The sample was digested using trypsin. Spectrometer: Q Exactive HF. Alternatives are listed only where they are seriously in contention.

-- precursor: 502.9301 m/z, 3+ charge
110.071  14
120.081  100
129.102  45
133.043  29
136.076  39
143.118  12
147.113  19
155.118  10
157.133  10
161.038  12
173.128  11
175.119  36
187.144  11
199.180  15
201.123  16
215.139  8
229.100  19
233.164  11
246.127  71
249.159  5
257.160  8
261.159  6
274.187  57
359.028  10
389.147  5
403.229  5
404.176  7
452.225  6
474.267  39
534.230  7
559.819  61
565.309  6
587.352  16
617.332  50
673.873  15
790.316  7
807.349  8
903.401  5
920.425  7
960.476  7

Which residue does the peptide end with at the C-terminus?
R, that is, arginine.

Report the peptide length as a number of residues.
Residues: 12.

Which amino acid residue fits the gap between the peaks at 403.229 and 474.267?
The gap amounts to 71.038; the matching residue is alanine (A) at residue mass 71.037.

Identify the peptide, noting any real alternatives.
C[+57.0215]LDFRDLIAEVR (prob. 0.99)

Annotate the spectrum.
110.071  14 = ?
120.081  100 = immonium F
129.102  45 = ?
133.043  29 = a1
136.076  39 = ?
143.118  12 = ?
147.113  19 = ?
155.118  10 = ?
157.133  10 = ?
161.038  12 = ?
173.128  11 = ?
175.119  36 = y1
187.144  11 = ?
199.180  15 = ?
201.123  16 = ?
215.139  8 = ?
229.100  19 = ?
233.164  11 = ?
246.127  71 = a2
249.159  5 = ?
257.160  8 = y2-NH3
261.159  6 = ?
274.187  57 = y2
359.028  10 = ?
389.147  5 = b3
403.229  5 = y3
404.176  7 = b6++
452.225  6 = ?
474.267  39 = y4
534.230  7 = int. DFRD
559.819  61 = y9++
565.309  6 = ?
587.352  16 = y5
617.332  50 = y10++
673.873  15 = y11++
790.316  7 = b6-NH3
807.349  8 = b6
903.401  5 = b7-NH3
920.425  7 = b7
960.476  7 = ?

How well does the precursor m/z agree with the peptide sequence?
The calculated m/z comes out at 502.9293, for an error of +1.6 ppm.

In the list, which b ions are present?
b3, b6 and b7.